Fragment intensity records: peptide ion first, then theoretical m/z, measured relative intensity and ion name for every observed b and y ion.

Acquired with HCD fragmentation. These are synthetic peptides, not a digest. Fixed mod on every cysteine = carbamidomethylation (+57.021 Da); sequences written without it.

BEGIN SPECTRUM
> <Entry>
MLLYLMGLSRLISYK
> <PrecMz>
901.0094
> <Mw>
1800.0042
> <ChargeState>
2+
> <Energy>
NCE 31
m/z            intensity %    assignment
============================================
147.11         23             y1
245.13         93             b2
310.18         32             y2
358.22         81             b3
397.21         60             y3
510.29         13             y4
521.28         40             b4
584.33         6              y10 2+
589.82         14             b10 2+
634.36         22             b5
640.87         9              y11 2+
722.41         38             y12 2+
765.40         12             b6
778.95         55             y13 2+
827.96         5              b14 2+
835.49         15             y14 2+
866.51         28             y7
979.59         12             y8
1036.61        89             y9
1167.66        100            y10
1178.64        10             b10
1280.74        64             y11
1291.73        15             b11
1404.81        42             b12
1443.80        60             y12
1491.84        23             b13
1556.89        18             y13
1654.91        14             b14
END SPECTRUM

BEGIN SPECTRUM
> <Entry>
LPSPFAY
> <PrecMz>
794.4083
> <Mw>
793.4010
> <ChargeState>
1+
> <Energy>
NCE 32
m/z            intensity %    assignment
============================================
182.08         6              y1
211.14         19             b2
253.12         12             y2
298.18         20             b3
395.23         7              b4
400.19         10             y3
497.24         100            y4
542.30         11             b5
584.27         15             y5
613.33         19             b6
681.32         25             y6
END SPECTRUM

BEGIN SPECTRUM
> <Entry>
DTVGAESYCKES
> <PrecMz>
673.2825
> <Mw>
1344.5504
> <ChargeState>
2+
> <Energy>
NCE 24
m/z            intensity %    assignment
============================================
106.05         4              y1
217.08         54             b2
235.09         7              y2
316.15         12             b3
363.19         29             y3
373.17         23             b4
444.21         25             b5
487.20         2              y8 2+
515.71         3              y9 2+
523.22         24             y4
556.24         17             b10 2+
565.25         58             y10 2+
573.25         17             b6
615.77         3              y11 2+
620.76         34             b11 2+
660.28         8              b7
686.28         18             y5
773.31         42             y6
823.35         4              b8
902.36         45             y7
973.39         23             y8
983.38         10             b9
1030.41        100            y9
1111.47        10             b10
1129.48        15             y10
1240.52        4              b11
END SPECTRUM

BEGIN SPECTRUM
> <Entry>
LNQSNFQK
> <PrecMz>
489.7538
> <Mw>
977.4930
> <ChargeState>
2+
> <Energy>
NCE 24
m/z            intensity %    assignment
============================================
147.11         23             y1
228.13         57             b2
275.17         9              y2
356.19         15             b3
376.19         13             y6 2+
422.24         10             y3
433.21         31             y7 2+
443.22         2              b4
536.28         17             y4
557.27         2              b5
623.31         65             y5
704.34         2              b6
751.37         100            y6
832.39         4              b7
865.42         56             y7
END SPECTRUM

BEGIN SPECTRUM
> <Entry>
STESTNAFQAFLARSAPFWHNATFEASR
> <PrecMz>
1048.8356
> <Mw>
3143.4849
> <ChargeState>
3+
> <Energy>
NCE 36
m/z            intensity %    assignment
============================================
175.12         84             y1
189.09         65             b2
262.15         18             y2
318.13         31             b3
333.19         68             y3
405.16         15             b4
462.23         10             y4
516.75         18             y9 2+
609.30         13             y5
691.29         18             b7
710.35         35             y6
731.85         12             y12 2+
767.37         7              y13 2+
781.38         54             y7
888.93         7              y15 2+
895.43         100            y8
924.45         19             y16 2+
980.99         13             y17 2+
1032.49        60             y9
1054.53        22             y18 2+
1090.05        41             y19 2+
1154.07        28             y20 2+
1218.57        18             y10
1227.61        38             y21 2+
1263.13        19             y22 2+
1268.60        7              b23 2+
1320.15        16             y23 2+
1365.63        9              y11
1370.67        7              y24 2+
1406.66        10             b25 2+
1462.69        35             y12
1533.72        10             y13
1620.76        16             y14
END SPECTRUM